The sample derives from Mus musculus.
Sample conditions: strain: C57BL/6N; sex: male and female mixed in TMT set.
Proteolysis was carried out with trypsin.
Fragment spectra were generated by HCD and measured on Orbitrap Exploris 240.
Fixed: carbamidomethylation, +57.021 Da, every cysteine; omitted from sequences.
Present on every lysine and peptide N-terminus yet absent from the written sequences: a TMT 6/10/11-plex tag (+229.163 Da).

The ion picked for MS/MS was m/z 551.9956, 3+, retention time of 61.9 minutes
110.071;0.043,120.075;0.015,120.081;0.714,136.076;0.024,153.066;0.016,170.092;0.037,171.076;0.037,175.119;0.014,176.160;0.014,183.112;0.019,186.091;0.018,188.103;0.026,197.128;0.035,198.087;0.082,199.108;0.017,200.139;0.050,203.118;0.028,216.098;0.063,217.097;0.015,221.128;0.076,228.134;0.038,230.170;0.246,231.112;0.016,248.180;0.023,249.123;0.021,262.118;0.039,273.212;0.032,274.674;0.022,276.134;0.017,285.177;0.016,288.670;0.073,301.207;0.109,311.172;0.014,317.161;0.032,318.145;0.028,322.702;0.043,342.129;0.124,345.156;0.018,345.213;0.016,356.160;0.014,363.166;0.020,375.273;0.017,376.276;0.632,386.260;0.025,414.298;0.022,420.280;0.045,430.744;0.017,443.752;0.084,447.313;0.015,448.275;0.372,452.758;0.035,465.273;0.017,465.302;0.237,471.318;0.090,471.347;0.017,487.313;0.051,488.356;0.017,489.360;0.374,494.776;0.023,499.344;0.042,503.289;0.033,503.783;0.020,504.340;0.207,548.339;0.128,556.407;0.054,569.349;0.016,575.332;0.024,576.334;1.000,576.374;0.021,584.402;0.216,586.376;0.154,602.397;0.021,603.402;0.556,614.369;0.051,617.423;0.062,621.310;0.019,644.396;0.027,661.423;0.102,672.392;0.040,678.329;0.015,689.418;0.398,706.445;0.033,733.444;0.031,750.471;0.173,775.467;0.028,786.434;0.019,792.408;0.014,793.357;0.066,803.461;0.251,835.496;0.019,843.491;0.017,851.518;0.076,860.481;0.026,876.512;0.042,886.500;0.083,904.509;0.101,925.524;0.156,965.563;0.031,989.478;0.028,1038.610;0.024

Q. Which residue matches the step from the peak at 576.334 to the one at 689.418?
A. The separation is 113.084, consistent with leucine or isoleucine (L/I) at residue mass 113.084.

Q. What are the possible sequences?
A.
- AFQINTFNLK | firm

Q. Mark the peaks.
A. 376.276: y1, 489.360: y2, 603.402: y3, 750.471: y4, 851.518: y5, 965.563: y6, 301.207: b1, 448.275: b2, 576.334: b3, 689.418: b4, 803.461: b5, 904.509: b6, 471.347: y2-H2O, 586.376: y3-NH3, 733.444: y4-NH3, 672.392: b4-NH3, 786.434: b5-NH3, 886.500: b6-H2O, 273.212: a1, 420.280: a2, 548.339: a3, 661.423: a4, 775.467: a5, 876.512: a6, 188.103: NT-CO internal, 198.087: NT-H2O internal, 200.139: IN-CO internal, 216.098: NT internal, 221.128: TF-CO internal, 228.134: IN internal, 231.112: TF-H2O internal, 249.123: TF internal, 262.118: FN internal, 276.134: FQ internal, 345.156: NTF-H2O internal, 363.166: NTF internal, 120.081: immonium F, 230.170: cleaved tag

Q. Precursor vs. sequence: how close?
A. Against the calculated m/z of 551.9958, the error is -0.4 ppm.

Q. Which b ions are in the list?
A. b1, b2, b3, b4, b5 and b6.

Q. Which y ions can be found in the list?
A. y1, y2, y3, y4, y5 and y6.

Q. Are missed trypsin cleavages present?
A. There are none.